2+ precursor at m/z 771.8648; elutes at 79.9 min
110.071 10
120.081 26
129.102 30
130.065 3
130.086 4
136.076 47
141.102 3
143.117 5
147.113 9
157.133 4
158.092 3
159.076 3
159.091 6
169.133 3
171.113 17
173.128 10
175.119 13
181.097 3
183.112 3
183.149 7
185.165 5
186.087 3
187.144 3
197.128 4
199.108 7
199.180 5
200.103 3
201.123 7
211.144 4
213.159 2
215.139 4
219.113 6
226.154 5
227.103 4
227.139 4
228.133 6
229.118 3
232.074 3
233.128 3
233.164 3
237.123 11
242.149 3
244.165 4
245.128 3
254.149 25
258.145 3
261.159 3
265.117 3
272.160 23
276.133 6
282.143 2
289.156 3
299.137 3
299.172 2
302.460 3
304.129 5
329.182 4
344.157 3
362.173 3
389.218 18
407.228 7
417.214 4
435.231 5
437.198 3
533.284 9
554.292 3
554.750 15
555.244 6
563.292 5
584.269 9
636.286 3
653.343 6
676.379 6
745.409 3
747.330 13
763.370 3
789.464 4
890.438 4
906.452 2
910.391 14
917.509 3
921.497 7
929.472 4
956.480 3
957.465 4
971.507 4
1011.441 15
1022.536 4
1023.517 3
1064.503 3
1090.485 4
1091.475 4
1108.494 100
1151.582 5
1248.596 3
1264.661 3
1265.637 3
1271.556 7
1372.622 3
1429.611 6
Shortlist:
1. IGTYPTYYFMMR (90%)
Chemical formula: C73H103N15O18S2 | Calculated mass: 1541.7047 Da | Matched intensity: 53% | Bonds covered: 9 of 11 | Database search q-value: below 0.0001 | From protein: Uncharacterized protein (A0A7M7IP25) | Protein positions: 357-368 | Measured neutral mass: 1541.715 Da | Order not shown by the fragments: I1-G2
Fragment annotation: immonium F 120.081, immonium Y 136.076, a_2 143.117, y_1-17 158.092, internal GT 159.076, b_2 171.113, y_1 175.119, internal PT-18 181.097, internal PT 199.108, internal TY-28 237.123, a_3 244.165, b_3-18 254.149, internal TY 265.117, b_3 272.160, internal TYP-18 344.157, internal TYP 362.173, b_4-18 417.214, y_3 437.198, y_8^2+ 554.750, y_4 584.269, y_9^2+ 636.286, y_5 747.330, y_6 910.391, y_7 1011.441, y_8-18 1090.485, y_8-17 1091.475, y_8 1108.494, y_9 1271.556

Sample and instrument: The sample comes from Nasonia vitripennis. Protease used: trypsin. Acquisition instrument: Q Exactive HF.